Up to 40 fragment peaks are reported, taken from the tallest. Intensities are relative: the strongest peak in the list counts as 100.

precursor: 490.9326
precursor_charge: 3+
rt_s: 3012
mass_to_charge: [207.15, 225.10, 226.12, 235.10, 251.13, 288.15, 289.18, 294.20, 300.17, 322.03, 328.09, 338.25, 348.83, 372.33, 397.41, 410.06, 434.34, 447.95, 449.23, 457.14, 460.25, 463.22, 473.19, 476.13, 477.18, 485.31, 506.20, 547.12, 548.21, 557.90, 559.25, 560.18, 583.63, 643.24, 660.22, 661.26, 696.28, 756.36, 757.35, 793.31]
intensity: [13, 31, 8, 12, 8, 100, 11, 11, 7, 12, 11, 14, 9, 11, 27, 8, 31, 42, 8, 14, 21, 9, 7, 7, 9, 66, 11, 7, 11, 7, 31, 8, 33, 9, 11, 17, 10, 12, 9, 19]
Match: QDLHALPHVGDIR - 0.99
Molecular formula: C64H103N21O19
Theoretical neutral mass: 1469.7739 Da
Precursor mass error: +1.4 ppm
Backbone bonds with an ion: 7 of 12
Protein match: L-Lysine--8-amino-7-oxononanoate transaminase (bioK, P53555)
Protein positions: 356-368
Protein's organism: Bacillus subtilis
Neutral mass: 1469.776 Da
Cleavage: one end was not made by the enzyme
Order not fixed by the main ion series: Q1-D2, H4-L6, G10-D11, I12-R13
Explained peaks: 288.15 is y2; 460.25 is y4; 559.25 is y5; 696.28 is y6; 348.83 is y6^2+; 793.31 is y7; 397.41 is y7^2+; 557.90 is y10^2+; 372.33 is y10^3+; 410.06 is y11^3+; 457.14 is b8^2+; 506.20 is b9^2+; 476.13 is b4-18; 477.18 is b4-17; 547.12 is b5-18; 548.21 is b5-17; 560.18 is y5 13C

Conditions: Source organism: Bacillus subtilis subsp. subtilis NCIB 3610 = ATCC 6051 = DSM 10. Experimental condition: strain: NCIB 3610; material: pellicle biofilm cells; time: 32 h. Proteins were digested with trypsin. Peptides were fragmented with HCD. Fragment tolerance: 0.5 m/z.